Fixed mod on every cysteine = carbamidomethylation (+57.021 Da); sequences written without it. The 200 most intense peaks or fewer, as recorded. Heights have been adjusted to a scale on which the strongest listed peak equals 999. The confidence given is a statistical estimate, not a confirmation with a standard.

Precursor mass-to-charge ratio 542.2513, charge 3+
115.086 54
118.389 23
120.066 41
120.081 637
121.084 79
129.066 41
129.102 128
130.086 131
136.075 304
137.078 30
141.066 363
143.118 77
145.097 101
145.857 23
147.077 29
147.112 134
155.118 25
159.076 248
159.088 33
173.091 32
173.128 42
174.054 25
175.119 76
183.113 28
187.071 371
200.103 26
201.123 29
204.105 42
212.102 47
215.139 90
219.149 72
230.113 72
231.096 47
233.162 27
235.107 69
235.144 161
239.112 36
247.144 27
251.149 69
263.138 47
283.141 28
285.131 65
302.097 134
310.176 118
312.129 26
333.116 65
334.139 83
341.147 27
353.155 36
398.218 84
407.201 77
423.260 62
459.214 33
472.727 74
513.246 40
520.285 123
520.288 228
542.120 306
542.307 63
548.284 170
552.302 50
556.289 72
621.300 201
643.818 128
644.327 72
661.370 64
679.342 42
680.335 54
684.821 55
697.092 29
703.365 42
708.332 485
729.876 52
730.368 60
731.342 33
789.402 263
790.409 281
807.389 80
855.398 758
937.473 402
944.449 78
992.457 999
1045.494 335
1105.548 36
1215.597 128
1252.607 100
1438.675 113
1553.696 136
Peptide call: ADADFLHFSPEGYR (99%)
Modified residues: none | Calculated monoisotopic mass: 1623.7318 Da | Precursor mass error: +0.2 ppm | Share of listed intensity explained: 47% | Backbone bonds with an ion: 9 of 13 | Protein: Enterochelin esterase (SAMN05444388_11735, A0A1M5VFJ6) | Position in protein: 249-262 | Species: Flavobacterium johnsoniae | Precursor neutral mass: 1623.732 Da | Order not shown by the fragments: A3-D4, P10-Y13
Fragment matches:
immonium F: 120.081
immonium F isotope: 121.084
immonium Y: 136.075
immonium Y isotope: 137.078
a2: 159.076
y1: 175.119
b2: 187.071
a3: 230.113
internal-FS: 235.107
internal-LH: 251.149
internal-DAD: 302.097
internal-ADF: 334.139
internal-FLH: 398.218
b8(2+): 459.214
internal-DFLH: 513.246
y5: 621.300
y6: 708.332
y7: 855.398
y8: 992.457
y9: 1105.548
y10: 1252.607
y12: 1438.675
y13: 1553.696

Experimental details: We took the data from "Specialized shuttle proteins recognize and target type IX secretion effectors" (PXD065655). Source species: Flavobacterium johnsoniae. The sample: strain: CJ1827 (streptomycin-resistant derivative of ATCC 17061); material: cell lysate; medium: Casitone Yeast Extract (CYE); extract: anti-GFP co-immunoprecipitation after DSSO cross-linking. Enzymatic digestion was performed using trypsin. Tandem mass spectra were obtained on Q Exactive Plus. Peaks come from MaxQuant's processed lists, in which most multiply charged fragments are given as 1+.